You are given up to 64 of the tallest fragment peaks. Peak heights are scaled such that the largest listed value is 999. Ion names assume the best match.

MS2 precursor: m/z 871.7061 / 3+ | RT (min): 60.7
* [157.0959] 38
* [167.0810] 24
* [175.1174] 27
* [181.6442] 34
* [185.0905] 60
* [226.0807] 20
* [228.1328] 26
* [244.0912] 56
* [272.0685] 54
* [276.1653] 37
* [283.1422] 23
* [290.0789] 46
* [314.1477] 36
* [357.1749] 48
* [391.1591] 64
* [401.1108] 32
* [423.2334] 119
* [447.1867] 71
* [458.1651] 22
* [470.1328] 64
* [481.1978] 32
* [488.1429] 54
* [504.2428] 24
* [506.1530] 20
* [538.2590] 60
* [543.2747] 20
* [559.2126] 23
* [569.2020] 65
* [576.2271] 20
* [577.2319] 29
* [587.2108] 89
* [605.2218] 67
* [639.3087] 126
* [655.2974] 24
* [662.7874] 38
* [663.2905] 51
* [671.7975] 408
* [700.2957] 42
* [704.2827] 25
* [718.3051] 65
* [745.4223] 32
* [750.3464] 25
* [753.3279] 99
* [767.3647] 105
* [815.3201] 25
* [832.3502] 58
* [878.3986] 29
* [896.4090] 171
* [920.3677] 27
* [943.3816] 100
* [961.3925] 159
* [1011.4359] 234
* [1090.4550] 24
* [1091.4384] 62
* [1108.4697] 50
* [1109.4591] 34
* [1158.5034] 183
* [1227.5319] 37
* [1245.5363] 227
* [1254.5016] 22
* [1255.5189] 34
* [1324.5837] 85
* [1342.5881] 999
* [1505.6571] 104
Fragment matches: int. PS-CO at 157.0959; int. PS-H2O at 167.0810; y1 at 175.1174; int. PS at 185.0905; int. NE-H2O at 226.0807; int. LN at 228.1328; int. NE at 244.0912; b2-H2O at 272.0685; y2 at 276.1653; b2 at 290.0789; int. LNE at 357.1749; int. NEF at 391.1591; b3-H2O at 401.1108; y3 at 423.2334; int. PSFD at 447.1867; b4-H2O at 488.1429; int. LNEF at 504.2428; b4 at 506.1530; y4 at 538.2590; int. PSFDE at 576.2271; b5-H2O at 587.2108; b5 at 605.2218; y5 at 639.3087; y11-H2O^2 at 662.7874; y11-NH3^2 at 663.2905; y11^2 at 671.7975; b6-H2O at 700.2957; int. PSFDEQ at 704.2827; b6 at 718.3051; y6-NH3 at 750.3464; y12^2 at 753.3279; y6 at 767.3647; b7-NH3 at 815.3201; b7 at 832.3502; y7-H2O at 878.3986; y7 at 896.4090; b8-H2O at 943.3816; b8 at 961.3925; y8 at 1011.4359; b9-H2O at 1090.4550; b9-NH3 at 1091.4384; b9 at 1108.4697; y9 at 1158.5034; y10-H2O at 1227.5319; y10 at 1245.5363; b10-NH3 at 1254.5016; y11-H2O at 1324.5837; y11 at 1342.5881; y12 at 1505.6571
Call: EC[+57.0215]ESVLNEFYPSFDEQTDFTR (secure)
Modified residues: carbamidomethylation on C2
Molecular formula: C114H161N27O42S
Calculated monoisotopic mass: 2612.1013 Da
Backbone bonds with an ion: 18 of 20
Protein match: Fatty aldehyde dehydrogenase HFD1 (HFD1, Q04458)
Residues: 292-312
Organism: Saccharomyces cerevisiae
Neutral mass: 2612.096 Da
Order taken from the database: E1-C2, E3-S4

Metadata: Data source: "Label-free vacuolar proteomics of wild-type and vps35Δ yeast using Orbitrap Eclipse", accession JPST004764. Biological source: Saccharomyces cerevisiae. The study asks which proteins, especially retromer cargoes, accumulate in the vacuole when the retromer subunit Vps35 is missing. Vacuoles were isolated from wild-type and vps35 deletion budding yeast grown to stationary phase and compared by label-free proteomics. The sample: strain: BY4741; material: isolated vacuoles; genotype: vps35 deletion; time: stationary phase. Proteins were proteolysed with trypsin. Tandem mass spectra were obtained on Orbitrap Eclipse by means of HCD fragmentation.